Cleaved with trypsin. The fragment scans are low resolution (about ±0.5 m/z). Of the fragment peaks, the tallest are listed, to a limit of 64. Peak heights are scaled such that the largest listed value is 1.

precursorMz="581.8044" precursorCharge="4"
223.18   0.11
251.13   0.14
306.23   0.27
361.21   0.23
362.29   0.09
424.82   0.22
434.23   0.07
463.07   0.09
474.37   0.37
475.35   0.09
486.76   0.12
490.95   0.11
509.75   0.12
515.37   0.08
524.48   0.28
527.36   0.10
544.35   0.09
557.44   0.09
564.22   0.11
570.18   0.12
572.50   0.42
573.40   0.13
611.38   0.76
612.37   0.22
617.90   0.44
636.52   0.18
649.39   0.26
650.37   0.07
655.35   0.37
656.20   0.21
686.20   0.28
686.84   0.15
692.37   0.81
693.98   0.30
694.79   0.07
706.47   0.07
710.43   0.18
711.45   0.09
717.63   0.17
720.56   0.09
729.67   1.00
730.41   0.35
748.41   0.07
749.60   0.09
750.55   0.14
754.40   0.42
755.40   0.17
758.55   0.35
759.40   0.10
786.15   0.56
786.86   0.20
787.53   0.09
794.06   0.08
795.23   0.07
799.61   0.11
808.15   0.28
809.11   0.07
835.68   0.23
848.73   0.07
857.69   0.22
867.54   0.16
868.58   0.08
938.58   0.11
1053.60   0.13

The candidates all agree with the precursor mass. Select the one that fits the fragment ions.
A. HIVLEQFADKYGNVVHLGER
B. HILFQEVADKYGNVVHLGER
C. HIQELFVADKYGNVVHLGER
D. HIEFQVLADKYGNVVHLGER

Select D (HIEFQVLADKYGNVVHLGER).

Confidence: 99%
Matched peaks: 223.18 -> a(2), 251.13 -> b(2), 306.23 -> y(5)^2, 361.21 -> y(3), 434.23 -> b(7)^2, 474.37 -> y(4), 475.35 -> y(4) iso1, 490.95 -> y(9)^2, 527.36 -> b(4) or b(9)^2, 572.50 -> y(10)^2, 611.38 -> y(5), 612.37 -> y(5) iso1, 617.90 -> b(16)^3, 636.52 -> y(11)^2, 655.35 -> b(5), 656.20 -> b(5) iso1, 693.98 -> y(12)^2, 710.43 -> y(6), 711.45 -> y(6) iso1, 720.56 -> y(13)-H2O^2, 729.67 -> y(13)^2, 749.60 -> b(13)-H2O^2, 754.40 -> b(6), 755.40 -> b(6) iso1, 758.55 -> b(13)^2, 786.15 -> y(14)^2, 808.15 -> b(14)^2, 835.68 -> y(15)^2, 857.69 -> b(15)^2, 867.54 -> b(7), 868.58 -> b(7) iso1, 938.58 -> b(8), 1053.60 -> b(9)